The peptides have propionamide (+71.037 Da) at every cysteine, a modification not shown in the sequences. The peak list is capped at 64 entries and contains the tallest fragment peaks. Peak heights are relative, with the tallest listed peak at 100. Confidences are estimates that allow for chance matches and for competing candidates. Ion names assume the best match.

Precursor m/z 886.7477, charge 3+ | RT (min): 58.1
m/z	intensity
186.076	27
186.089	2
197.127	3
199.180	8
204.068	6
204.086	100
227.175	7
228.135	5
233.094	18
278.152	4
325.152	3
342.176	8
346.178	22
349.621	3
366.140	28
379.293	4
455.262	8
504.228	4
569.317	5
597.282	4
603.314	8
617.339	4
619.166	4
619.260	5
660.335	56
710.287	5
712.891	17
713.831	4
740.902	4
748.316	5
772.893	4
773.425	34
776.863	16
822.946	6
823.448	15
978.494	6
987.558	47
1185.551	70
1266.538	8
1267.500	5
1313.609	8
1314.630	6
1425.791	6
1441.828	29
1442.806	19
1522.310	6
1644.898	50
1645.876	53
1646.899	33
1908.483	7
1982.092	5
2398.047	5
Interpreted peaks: 278.152 y2 +MK, 603.314 y5 +PLD, 660.335 y6 +G, 773.425 y7 +I, 987.558 y9 +TI, 228.135 b2 +LN, 342.176 b3 +N, 455.262 b4 +I, 325.152 b3-NH3, 186.076 HexNAc-H2O, 204.086 HexNAc, 366.140 HexHexNAc, 822.946 Y1++, 1441.828 Y0, 1644.898 Y1, 199.180 internal II-CO, 227.175 internal II
Assignment: LNN[Glycan:HexNAc2Hex5]ITIIGPLDMK
Estimated confidence: 90%
Mods: an N-glycan of composition HexNAc2Hex5 on N3 | Formula: C110H188N18O54S | Monoisotopic mass: 2657.2239 Da | Bond coverage: 7 of 12 | Protein match: Transmembrane protein 106B (TMEM106B, Q9NUM4) | Position in protein: 181-193 | Species: Homo sapiens

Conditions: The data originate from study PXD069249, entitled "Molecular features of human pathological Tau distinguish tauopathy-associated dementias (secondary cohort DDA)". The biological material was derived from Homo sapiens. Sample details: material: brain tissue, Brodmann area 39; extract: sarkosyl-insoluble fraction; clinical group: progressive supranuclear palsy. For digestion, trypsin was used. Recorded with HCD fragmentation (instrument: Q Exactive HF).